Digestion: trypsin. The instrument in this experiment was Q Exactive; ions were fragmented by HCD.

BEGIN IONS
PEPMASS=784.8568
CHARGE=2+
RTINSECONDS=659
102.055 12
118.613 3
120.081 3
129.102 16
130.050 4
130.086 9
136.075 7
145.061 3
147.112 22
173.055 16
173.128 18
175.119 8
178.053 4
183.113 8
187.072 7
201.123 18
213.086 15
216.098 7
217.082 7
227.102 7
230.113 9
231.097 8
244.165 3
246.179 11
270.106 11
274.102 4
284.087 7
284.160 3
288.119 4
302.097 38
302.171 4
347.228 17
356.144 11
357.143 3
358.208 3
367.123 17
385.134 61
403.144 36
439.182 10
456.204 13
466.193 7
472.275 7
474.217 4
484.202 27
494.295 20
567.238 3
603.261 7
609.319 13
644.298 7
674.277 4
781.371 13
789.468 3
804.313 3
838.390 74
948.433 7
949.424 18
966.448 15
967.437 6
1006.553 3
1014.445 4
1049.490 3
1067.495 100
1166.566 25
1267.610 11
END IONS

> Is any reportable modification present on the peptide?
The answer is no.

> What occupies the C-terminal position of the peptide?
That is lysine (K).

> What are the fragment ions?
- 147.112: y1
- 246.179: y2
- 347.228: y3
- 494.295: y4
- 609.319: y5
- 781.371: y7
- 838.390: y8
- 966.448: y9
- 1067.495: y10
- 1166.566: y11
- 1267.610: y12
- 173.055: b2
- 302.097: b3
- 403.144: b4
- 603.261: b6
- 129.102: y1-H2O
- 130.086: y1-NH3
- 948.433: y9-H2O
- 949.424: y9-NH3
- 1049.490: y10-H2O
- 284.087: b3-H2O
- 385.134: b4-H2O
- 484.202: b5-H2O
- 145.061: a2
- 274.102: a3
- 173.128: int. TV-CO
- 183.113: int. TV-H2O
- 187.072: int. GE
- 201.123: int. TV
- 213.086: int. ET-H2O
- 230.113: int. TQ
- 231.097: int. ET
- 270.106: int. GET-H2O
- 284.160: int. TVT-H2O
- 288.119: int. GET
- 302.171: int. TVT
- 102.055: immonium E
- 120.081: immonium F

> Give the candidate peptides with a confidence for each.
DGETVTQGGDDFTVK
Probability: 99%

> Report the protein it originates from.
Gelation factor (abpC, P13466, Dictyostelium discoideum), residues 380 to 394.

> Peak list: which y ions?
y1, y2, y3, y4, y5, y7, y8, y9, y10, y11 and y12.

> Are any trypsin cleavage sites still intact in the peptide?
No missed sites.